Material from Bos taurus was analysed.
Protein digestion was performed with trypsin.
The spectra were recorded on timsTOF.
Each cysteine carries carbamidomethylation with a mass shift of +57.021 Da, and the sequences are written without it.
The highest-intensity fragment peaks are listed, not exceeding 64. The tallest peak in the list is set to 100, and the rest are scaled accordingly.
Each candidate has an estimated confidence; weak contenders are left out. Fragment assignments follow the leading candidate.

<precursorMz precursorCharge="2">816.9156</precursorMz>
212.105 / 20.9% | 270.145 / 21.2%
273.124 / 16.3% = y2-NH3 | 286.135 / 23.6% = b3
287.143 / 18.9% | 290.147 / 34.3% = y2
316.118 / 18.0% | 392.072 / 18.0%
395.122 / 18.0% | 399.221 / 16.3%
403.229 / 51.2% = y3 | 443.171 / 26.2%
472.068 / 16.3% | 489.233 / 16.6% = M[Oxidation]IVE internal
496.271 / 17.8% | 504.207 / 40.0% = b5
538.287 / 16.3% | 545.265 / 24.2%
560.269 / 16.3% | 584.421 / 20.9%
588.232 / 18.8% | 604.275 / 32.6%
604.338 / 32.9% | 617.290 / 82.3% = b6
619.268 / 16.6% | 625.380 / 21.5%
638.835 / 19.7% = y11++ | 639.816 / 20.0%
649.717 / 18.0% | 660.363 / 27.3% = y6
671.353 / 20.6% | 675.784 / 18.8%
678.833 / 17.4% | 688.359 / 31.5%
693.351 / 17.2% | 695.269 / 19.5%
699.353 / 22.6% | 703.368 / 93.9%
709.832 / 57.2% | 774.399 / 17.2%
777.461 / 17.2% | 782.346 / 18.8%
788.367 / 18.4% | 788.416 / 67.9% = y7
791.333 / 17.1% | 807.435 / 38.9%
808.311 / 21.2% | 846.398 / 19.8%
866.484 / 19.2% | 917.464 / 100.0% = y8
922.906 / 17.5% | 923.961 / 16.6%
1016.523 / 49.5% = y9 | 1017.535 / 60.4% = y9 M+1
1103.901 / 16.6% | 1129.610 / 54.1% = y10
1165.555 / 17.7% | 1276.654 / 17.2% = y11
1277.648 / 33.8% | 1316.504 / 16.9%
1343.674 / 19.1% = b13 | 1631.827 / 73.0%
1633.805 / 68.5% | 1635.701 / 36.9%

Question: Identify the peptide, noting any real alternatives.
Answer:
1. DLGAM[Oxidation]IVEQGTVLDR (firm)

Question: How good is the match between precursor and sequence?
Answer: The calculated m/z comes out at 816.9167, for an error of -1.4 ppm.

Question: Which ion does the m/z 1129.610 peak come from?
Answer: The identity of the m/z 1129.610 peak is y10: the last 10 residues (IVEQGTVLDR), charge 1+.

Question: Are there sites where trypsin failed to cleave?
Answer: No site was missed.

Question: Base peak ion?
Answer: The ion y8 accounts for m/z 917.464: the last 8 residues (EQGTVLDR), charge 1+.